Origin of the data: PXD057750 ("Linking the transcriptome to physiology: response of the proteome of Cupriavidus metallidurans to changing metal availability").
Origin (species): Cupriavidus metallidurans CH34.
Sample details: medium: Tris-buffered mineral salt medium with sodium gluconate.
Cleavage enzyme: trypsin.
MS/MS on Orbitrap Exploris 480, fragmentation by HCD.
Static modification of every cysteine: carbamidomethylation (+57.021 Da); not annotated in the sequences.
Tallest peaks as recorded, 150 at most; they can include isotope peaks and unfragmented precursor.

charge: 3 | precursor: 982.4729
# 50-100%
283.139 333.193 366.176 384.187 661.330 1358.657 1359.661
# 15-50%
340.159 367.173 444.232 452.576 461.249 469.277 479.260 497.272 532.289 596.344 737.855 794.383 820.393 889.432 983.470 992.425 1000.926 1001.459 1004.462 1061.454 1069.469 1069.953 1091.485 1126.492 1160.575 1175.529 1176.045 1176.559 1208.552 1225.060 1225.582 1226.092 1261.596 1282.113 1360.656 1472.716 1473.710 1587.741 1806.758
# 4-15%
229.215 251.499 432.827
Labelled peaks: 333.193: y2+ +WK; 461.249: y3+ +Q; 532.289: y4+ +A; 661.330: y5+ +E; 889.432: y7+ +LD; 1004.462: y8+ +D; 1160.575: y10+ +GV; 1261.596: y11+ +T; 1358.657: y12+ +P; 1472.716: y13+ +N; 1000.926: y17++; 1069.469: y18++ +H; 1175.529: y20++ +VL; 1225.060: y21++ +V; 283.139: b3+ +PAN; 384.187: b4+ +T; 497.272: b5+ +I; 596.344: b6+ +V; 1473.710: b13+; 1587.741: b14+ +N; 794.383: b14++; 444.232: y3-NH3+; 992.425: y17-NH3++; 366.176: b4-H2O+; 479.260: b5-H2O+; 469.277: a5+; 1359.661: y12+ iso1; 1360.656: y12+ iso2
Sequence: PANTIVVLHACCHNPTGVDLDEAQWK - 99%
Molecular formula: C127H197N37O40S2; Calculated mass: 2944.3960 Da; Bond coverage: 16 of 25; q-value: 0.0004; Species: Cupriavidus metallidurans; Peptide ends: one end was not made by the enzyme